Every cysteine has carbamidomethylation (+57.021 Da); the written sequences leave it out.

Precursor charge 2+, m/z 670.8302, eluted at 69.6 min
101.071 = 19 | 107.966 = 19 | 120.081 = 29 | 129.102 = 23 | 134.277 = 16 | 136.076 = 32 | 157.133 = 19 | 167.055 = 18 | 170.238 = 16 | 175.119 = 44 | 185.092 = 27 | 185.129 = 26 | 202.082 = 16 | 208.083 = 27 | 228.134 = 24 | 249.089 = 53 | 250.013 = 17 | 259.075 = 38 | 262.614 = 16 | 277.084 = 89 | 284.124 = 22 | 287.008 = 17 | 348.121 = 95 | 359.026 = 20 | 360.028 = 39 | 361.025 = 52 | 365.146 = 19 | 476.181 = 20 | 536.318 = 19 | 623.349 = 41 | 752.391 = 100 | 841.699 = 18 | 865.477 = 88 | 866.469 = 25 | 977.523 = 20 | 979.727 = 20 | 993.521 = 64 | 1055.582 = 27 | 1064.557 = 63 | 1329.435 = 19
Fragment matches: y(1) 175.119; y(4) 536.318; y(5) 623.349; y(6) 752.391; y(7) 865.477; y(8) 993.521; y(9) 1064.557; b(2) 277.084; b(3) 348.121; b(4) 476.181; b(2)-H2O 259.075; b(3)-CH4SO 284.124; a(2) 249.089; immonium Q 101.071; immonium F 120.081
Peptide: M[+15.9949]EAQLESFTLR
Estimated confidence: firm, 99%
Mods: oxidation on M1 | Molecular formula: C57H93N15O20S | Mass error: +1.2 ppm | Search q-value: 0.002 | Species: Physcomitrium patens | Measured neutral mass: 1339.646 Da | Order taken from the database: M1-E2, F8-L10

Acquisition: The study's record names Physcomitrium patens and Arabidopsis thaliana. The digesting enzyme was trypsin. Data acquired on Q Exactive.